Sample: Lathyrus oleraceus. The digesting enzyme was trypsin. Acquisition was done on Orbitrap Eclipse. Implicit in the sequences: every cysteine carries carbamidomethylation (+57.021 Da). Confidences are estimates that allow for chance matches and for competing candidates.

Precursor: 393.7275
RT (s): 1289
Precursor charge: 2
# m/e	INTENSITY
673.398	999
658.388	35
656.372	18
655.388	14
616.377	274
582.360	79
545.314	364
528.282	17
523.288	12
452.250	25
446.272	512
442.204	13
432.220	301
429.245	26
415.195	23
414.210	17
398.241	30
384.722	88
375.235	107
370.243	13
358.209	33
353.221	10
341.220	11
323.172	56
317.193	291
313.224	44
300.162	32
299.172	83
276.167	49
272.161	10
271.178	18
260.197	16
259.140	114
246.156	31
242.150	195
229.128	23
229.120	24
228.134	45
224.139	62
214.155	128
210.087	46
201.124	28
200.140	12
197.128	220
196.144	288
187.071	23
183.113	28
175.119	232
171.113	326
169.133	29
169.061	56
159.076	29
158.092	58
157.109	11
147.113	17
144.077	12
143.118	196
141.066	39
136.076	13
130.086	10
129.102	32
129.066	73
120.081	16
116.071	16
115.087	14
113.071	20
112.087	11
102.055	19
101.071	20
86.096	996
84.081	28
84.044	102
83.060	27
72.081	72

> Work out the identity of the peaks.
immonium Q-NH3 (84.044), immonium L/I (86.096), a(1) (101.071), immonium R-NH3 (112.087), y(1)-H2O (157.109), y(1)-NH3 (158.092), int DA-CO (159.076), y(1) (175.119), int DA (187.071), int LD-CO (201.124), a(2) (214.155), b(2)-H2O (224.139), int LD (229.120), y(2)-NH3 (229.128), b(2) (242.150), y(2) (246.156), y(3) (317.193), parent-H2O 2+ (384.722), y(4)-H2O (414.210), y(4)-NH3 (415.195), y(4) (432.220), b(4)-H2O (452.250), b(5)-H2O (523.288), y(5)-NH3 (528.282), y(6) (658.388)

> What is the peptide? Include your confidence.
- QILDAAR (prob. 99%)
Further peaks fit a co-eluting peptide: IGAVAVTR [z=2] - b(2) (171.113), y(2) (276.167), b(4) (341.220), y(3) (375.235), y(4) (446.272), y(6) (616.377), y(7) (673.398)